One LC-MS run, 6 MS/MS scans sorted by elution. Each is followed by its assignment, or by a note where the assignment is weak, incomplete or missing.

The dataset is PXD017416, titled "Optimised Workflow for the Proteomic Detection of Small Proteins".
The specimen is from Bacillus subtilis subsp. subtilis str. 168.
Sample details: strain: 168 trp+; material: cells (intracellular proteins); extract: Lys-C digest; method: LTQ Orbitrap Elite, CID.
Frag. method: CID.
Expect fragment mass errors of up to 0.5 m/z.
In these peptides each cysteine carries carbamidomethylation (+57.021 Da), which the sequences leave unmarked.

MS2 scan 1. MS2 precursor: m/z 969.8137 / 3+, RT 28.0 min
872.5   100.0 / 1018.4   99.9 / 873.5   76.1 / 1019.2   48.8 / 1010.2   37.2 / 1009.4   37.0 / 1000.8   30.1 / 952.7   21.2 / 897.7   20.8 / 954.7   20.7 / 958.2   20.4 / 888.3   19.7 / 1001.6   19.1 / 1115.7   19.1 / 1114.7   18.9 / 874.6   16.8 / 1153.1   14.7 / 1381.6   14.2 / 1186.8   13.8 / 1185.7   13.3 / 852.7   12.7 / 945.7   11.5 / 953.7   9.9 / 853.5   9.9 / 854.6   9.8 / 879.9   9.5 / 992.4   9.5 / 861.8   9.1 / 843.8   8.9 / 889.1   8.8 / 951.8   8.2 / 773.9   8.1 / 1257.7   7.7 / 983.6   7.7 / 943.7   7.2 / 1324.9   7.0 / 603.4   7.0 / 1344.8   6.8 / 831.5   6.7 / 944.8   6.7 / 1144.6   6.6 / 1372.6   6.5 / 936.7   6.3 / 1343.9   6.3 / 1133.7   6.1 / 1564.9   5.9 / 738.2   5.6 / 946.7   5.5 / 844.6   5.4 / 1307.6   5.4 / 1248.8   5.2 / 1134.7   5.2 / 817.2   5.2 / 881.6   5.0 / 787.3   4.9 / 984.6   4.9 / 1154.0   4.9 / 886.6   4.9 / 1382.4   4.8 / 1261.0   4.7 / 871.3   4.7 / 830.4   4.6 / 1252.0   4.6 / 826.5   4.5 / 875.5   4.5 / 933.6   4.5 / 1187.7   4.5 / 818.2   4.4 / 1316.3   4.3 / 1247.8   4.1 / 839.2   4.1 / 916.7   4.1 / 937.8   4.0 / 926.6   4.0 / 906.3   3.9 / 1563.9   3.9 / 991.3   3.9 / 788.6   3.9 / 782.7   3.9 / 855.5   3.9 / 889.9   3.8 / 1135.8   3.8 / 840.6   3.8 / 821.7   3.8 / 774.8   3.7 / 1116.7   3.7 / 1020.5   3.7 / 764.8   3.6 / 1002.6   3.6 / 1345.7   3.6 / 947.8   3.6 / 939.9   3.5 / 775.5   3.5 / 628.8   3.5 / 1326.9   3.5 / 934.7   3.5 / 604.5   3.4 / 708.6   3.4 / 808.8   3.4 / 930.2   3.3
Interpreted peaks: 603.4 y7, 872.5 y10 +PGD, 1000.8 y11 +Q, 1114.7 y12 +N, 1185.7 y13 +A, 888.3 y20++, 933.6 b8, 1020.5 b9 +S, 1133.7 b10 +L, 1248.8 b11 +N[Deamidated], 1564.9 b15, 897.7 b18++ +SAA, 954.7 b19++ +N, 1018.4 b20++ +Q, 1153.1 b23++ +PGD, 1381.6 b29++, 1115.7 b10-H2O, 773.9 b15-H2O++, 945.7 b19-H2O++, 1009.4 b20-H2O++, 604.5 y7 iso1, 1001.6 y11 iso1, 1134.7 b10 iso1
Proposed peptides: {"IGSNLYRESLN[Deamidated]SGTASAANQPGDGGTGALK": "80%"}

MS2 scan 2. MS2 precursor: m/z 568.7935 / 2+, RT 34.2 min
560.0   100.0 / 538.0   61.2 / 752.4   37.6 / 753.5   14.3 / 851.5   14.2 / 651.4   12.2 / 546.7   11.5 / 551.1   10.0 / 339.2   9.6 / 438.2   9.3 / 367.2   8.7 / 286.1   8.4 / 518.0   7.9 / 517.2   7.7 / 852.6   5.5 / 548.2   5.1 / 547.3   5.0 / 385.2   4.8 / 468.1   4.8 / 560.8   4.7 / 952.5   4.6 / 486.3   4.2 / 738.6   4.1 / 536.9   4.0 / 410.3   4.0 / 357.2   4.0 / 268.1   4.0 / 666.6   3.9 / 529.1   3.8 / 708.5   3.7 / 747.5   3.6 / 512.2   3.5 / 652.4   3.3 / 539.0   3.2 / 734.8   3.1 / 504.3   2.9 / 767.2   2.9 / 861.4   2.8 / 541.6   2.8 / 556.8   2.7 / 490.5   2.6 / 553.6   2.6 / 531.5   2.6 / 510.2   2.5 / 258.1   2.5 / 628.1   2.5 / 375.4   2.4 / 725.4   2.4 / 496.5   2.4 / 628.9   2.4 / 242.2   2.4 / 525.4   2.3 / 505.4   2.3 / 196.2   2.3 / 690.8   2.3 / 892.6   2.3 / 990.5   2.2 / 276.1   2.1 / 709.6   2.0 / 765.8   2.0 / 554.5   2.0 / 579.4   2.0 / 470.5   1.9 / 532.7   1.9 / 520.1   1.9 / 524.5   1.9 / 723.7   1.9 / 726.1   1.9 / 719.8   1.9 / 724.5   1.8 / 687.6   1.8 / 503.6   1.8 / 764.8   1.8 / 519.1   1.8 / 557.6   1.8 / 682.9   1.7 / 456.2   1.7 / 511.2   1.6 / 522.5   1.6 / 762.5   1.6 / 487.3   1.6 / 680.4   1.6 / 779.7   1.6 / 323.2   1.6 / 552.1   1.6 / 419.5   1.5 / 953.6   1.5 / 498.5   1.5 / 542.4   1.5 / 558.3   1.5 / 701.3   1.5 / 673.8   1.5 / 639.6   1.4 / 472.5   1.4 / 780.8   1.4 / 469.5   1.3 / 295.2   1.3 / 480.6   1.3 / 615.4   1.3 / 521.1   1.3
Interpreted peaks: 276.1 y2 +EK, 375.4 y3 +V, 504.3 y4 +E, 651.4 y5 +F, 752.4 y6 +T, 851.5 y7 +V, 952.5 y8 +T, 286.1 b3 +[Delta:H(2)C(2)]-TGT, 385.2 b4 +V, 861.4 b8, 990.5 b9 +E, 268.1 b3-H2O, 367.2 b4-H2O, 560.0 precursor-H2O++, 652.4 y5 iso1, 753.5 y6 iso1, 852.6 y7 iso1, 953.6 y8 iso1
Proposed peptides: {"[Delta:H(2)C(2)]-TGTVTFEVEK": "85%"}
Calculated monoisotopic mass: 1135.5761 Da
Backbone bonds with an ion: 8 of 9
From protein: Large ribosomal subunit protein uL1 (rplA, Q06797)
Taxon: Bacillus subtilis
Order not fixed by the main ion series: T1-G2

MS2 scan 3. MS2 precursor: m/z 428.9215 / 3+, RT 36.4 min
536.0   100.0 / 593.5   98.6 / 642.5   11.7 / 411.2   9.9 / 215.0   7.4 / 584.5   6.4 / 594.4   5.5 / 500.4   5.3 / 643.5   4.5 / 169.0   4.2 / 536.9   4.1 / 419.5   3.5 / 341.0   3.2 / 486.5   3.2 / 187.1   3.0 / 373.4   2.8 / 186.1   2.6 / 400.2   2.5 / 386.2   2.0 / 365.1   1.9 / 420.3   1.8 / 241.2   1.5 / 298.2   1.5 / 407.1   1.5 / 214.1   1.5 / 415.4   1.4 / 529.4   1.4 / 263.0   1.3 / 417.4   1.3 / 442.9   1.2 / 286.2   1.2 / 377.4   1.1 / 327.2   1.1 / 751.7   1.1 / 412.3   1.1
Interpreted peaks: 373.4 y3 +LIK, 486.5 y4 +L, 500.4 y8++, 536.0 y9++ +A, 593.5 y10++ +D, 215.0 b2 +VD, 400.2 b7++, 584.5 y10-H2O++
Proposed peptides: {"VDAERN[Deamidated]LLLIK": "90%"}
Calculated monoisotopic mass: 1283.7449 Da
Backbone bonds with an ion: 5 of 10
From protein: Large ribosomal subunit protein uL3 (rplC, P42920)
Taxon: Bacillus subtilis
Order not fixed by the main ion series: E4-L7, L9-K11

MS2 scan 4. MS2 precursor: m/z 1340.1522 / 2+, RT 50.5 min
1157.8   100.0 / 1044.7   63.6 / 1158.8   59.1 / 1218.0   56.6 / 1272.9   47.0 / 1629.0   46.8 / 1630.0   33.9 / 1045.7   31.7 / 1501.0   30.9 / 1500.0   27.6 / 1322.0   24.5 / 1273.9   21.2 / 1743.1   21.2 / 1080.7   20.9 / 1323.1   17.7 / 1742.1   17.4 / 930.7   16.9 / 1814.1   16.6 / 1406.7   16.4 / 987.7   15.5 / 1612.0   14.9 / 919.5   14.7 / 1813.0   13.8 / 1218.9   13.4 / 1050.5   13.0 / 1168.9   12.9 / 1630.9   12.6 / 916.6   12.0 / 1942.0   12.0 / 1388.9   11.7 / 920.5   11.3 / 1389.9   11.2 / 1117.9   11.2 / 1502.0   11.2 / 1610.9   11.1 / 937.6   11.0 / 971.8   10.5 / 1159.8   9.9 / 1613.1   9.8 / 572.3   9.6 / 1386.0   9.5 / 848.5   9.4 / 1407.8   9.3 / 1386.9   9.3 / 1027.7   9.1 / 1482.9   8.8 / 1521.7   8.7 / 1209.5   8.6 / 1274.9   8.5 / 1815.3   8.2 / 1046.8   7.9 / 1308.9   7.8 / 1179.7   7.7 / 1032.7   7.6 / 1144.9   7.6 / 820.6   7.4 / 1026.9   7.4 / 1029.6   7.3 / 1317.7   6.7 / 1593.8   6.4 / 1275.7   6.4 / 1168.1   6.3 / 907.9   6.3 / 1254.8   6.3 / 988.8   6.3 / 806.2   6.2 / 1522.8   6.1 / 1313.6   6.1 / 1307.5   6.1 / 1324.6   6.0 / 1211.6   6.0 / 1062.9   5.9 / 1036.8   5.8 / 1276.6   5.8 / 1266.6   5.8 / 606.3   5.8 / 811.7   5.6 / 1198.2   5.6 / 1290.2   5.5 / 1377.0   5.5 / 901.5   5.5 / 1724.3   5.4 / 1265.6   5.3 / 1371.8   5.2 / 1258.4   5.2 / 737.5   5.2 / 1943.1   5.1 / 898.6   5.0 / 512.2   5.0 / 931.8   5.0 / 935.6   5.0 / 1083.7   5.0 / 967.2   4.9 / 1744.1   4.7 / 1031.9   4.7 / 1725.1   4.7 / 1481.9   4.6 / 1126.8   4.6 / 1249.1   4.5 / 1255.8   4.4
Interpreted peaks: 930.7 y9, 987.7 y10 +G, 1044.7 y11 +G, 1157.8 y12 +I, 1272.9 y13 +D, 1386.0 y14 +I, 1500.0 y15 +N, 1629.0 y16 +E, 1742.1 y17 +I, 1813.0 y18 +A, 971.8 y19++ +E, 1117.9 y21++ +YE, 1218.0 y23++ +VT, 737.5 b6, 937.6 b8 +EA, 1050.5 b9 +I, 1179.7 b10 +E, 1406.7 b12 +NI, 1521.7 b13 +D, 1027.7 y11-NH3, 1254.8 y13-H2O, 1481.9 y15-H2O, 1482.9 y15-NH3, 1610.9 y16-H2O, 1612.0 y16-NH3, 1725.1 y17-NH3, 848.5 b7-H2O, 919.5 b8-H2O, 1032.7 b9-H2O, 931.8 y9 iso1, 988.8 y10 iso1, 1045.7 y11 iso1, 1158.8 y12 iso1, 1273.9 y13 iso1, 1386.9 y14 iso1, 1407.8 b12 iso1, 1501.0 y15 iso1, 1522.8 b13 iso1, 1613.1 y16-NH3 iso1, 1630.0 y16 iso1, 1743.1 y17 iso1, 1814.1 y18 iso1
Proposed peptides: {"EDVTYEEAIENIDIGGPGMLRAASK as its M+1 isotope": "99%"}
Calculated monoisotopic mass: 2677.2905 Da
Backbone bonds with an ion: 13 of 24
From protein: Bifunctional purine biosynthesis protein PurH (purH, P12048)
Taxon: Bacillus subtilis
Order not fixed by the main ion series: E1-D2, V3-T4, Y5-E6, P17-K25

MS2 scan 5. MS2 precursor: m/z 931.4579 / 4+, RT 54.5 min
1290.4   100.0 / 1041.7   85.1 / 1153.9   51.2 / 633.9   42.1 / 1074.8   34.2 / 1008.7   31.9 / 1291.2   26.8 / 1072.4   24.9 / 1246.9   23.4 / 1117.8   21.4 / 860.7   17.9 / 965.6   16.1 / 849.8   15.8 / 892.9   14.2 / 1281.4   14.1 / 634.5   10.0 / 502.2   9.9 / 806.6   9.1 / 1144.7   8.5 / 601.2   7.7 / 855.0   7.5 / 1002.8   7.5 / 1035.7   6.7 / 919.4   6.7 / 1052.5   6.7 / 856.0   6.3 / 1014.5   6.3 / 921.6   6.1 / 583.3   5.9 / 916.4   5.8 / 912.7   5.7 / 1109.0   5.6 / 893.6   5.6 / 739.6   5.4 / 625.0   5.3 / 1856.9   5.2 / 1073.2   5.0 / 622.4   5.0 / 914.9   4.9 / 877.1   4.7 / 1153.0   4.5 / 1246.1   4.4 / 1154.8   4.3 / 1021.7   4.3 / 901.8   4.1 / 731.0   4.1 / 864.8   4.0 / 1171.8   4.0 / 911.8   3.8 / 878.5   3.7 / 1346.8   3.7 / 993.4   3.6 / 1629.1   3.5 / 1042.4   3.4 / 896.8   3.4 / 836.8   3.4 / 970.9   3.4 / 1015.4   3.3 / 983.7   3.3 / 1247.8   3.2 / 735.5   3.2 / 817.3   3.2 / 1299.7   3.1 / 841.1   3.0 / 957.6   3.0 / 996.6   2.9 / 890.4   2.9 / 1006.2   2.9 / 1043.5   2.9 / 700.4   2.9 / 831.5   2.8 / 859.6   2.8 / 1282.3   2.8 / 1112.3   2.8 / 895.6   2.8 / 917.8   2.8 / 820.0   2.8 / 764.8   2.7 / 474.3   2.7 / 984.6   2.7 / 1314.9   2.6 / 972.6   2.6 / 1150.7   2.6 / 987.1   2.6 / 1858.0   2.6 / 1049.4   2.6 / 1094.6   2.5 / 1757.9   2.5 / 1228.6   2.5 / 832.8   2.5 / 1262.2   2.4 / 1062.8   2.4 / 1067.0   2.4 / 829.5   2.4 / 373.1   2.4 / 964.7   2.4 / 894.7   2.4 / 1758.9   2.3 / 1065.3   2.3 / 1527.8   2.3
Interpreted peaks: 735.5 y7, 1072.4 y10 +SHI, 633.9 y12++ +PP, 965.6 y26+++, 1008.7 y27+++ +E, 1041.7 y28+++ +V, 1074.8 y29+++ +V, 1117.8 y30+++ +E, 373.1 b3 +[Delta:H(2)C(2)]-EGC, 502.2 b4 +E, 601.2 b5 +V, 700.4 b6 +V, 829.5 b7 +E, 849.8 y23-H2O+++
Proposed peptides: {"[Delta:H(2)C(2)]-EGCEVVETDLGEYILQIDDHDPPSHIVAPALHK": "60%"}

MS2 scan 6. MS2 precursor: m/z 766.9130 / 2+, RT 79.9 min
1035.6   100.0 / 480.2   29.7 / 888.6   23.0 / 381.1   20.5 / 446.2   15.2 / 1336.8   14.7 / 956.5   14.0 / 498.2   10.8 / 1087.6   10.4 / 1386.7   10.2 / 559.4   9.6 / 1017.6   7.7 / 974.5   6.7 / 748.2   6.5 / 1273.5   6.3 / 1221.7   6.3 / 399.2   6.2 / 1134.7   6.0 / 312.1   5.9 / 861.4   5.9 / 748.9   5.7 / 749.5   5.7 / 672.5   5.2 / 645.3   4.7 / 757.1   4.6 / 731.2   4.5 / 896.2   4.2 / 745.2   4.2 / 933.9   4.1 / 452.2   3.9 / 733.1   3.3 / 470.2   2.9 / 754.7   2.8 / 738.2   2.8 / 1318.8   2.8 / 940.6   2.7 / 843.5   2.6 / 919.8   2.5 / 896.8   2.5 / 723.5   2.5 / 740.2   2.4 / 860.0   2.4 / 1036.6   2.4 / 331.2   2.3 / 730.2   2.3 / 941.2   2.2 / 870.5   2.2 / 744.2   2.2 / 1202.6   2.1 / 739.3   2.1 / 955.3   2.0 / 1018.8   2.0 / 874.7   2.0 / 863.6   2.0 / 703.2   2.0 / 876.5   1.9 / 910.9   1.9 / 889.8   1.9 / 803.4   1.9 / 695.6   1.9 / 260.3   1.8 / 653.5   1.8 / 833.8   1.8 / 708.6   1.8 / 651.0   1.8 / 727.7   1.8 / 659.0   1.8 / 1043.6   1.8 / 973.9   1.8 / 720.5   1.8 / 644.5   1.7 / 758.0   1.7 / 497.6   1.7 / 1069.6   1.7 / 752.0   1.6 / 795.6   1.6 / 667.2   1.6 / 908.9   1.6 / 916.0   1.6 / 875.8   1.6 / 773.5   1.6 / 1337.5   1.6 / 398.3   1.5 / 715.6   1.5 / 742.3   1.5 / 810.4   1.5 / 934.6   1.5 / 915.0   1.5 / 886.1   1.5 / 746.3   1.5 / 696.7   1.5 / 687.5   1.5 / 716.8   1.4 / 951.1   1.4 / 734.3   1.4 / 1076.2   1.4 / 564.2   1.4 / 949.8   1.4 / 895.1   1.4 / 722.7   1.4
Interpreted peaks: 331.2 y3 +ALK, 446.2 y4 +D, 559.4 y5 +L, 672.5 y6 +I, 888.6 y8 +DT, 1035.6 y9 +F, 1134.7 y10 +V, 1221.7 y11 +S, 1336.8 y12 +D, 312.1 b3 +[Delta:H(2)C(2)]-AVD, 399.2 b4 +S, 498.2 b5 +V, 645.3 b6 +F, 861.4 b8 +DT, 974.5 b9 +I, 1087.6 b10 +L, 1202.6 b11 +D, 1273.5 b12 +A, 1386.7 b13 +L, 870.5 y8-H2O, 1017.6 y9-H2O, 1318.8 y12-H2O, 381.1 b4-H2O, 480.2 b5-H2O, 843.5 b8-H2O, 956.5 b9-H2O, 470.2 a5, 1036.6 y9 iso1
Proposed peptides: {"[Delta:H(2)C(2)]-AVDSVFDTILDALK": "85%"}
Calculated monoisotopic mass: 1531.8134 Da
Backbone bonds with an ion: 11 of 13
From protein: DNA-binding protein HU 1 (hbs, P08821)
Taxon: Bacillus subtilis
Order not fixed by the main ion series: A1-V2, D7-T8